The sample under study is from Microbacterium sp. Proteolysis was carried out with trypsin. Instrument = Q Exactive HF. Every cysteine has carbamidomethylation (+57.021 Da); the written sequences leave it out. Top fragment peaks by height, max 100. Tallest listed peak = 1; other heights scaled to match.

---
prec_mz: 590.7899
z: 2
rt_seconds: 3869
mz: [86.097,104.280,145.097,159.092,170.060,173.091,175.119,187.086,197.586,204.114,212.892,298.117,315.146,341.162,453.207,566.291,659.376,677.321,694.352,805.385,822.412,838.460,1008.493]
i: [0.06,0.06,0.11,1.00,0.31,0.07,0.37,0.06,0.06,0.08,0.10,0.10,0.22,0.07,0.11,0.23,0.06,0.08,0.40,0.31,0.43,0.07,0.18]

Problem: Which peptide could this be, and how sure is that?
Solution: ATWQQLYDR
Posterior probability: 99%

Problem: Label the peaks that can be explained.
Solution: 86.10 [imm(L/I)] | 145.10 [a2] | 159.09 [imm(W)] | 173.09 [b2] | 175.12 [y1] | 315.15 [int WQ] | 341.16 [b3-H2O] | 453.21 [y3] | 566.29 [y4] | 677.32 [y5-NH3] | 694.35 [y5] | 805.39 [y6-NH3] | 822.41 [y6] | 1008.49 [y7]

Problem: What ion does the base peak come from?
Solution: m/z 159.092 is assigned as imm(W), that is, the immonium ion of tryptophan.